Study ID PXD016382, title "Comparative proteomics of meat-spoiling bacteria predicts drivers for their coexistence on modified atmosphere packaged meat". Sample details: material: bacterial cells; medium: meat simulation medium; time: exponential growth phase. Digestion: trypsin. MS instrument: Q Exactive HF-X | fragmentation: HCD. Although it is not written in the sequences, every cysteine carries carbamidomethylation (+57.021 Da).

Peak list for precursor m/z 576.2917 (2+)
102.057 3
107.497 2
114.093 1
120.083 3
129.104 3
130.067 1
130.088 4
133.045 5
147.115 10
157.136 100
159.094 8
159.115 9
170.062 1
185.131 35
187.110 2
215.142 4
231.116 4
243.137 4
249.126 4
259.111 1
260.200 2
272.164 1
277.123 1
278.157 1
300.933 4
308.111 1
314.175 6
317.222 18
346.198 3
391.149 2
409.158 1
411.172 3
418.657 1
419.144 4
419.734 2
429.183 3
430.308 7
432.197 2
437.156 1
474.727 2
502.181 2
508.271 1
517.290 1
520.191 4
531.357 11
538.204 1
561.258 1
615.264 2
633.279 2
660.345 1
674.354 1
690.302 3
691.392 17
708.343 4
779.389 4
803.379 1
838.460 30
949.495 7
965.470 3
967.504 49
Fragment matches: y1 = 147.115, y2 = 278.157, y4 = 508.271, y7 = 779.389, y8 = 965.470, b2 = 187.110, y1-H2O = 129.104, y1-NH3 = 130.088, y8-NH3^2 = 474.727, a2 = 159.115, imm. E = 102.057, imm. W = 159.094
Candidate sequences: {"SVWAAEMVMK": 0.90}
Modifications: none; Theoretical neutral mass: 1150.5515 Da; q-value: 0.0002; From protein: Alanine dehydrogenase (ald, A0AAW9JKQ8); Protein positions: 63-72; Protein's organism: Carnobacterium maltaromaticum; Observed mass: 1150.569 Da; Order taken from the database: S1-V2, A4-E6, M7-V8
Looks chimeric with: AIEFCTIGIK [z=2] - b2 = 185.131, y2 = 260.200, b3 = 314.175, y3 = 317.222, y4 = 430.308, y5 = 531.357, y6 = 691.392, y7 = 838.460, y8 = 967.504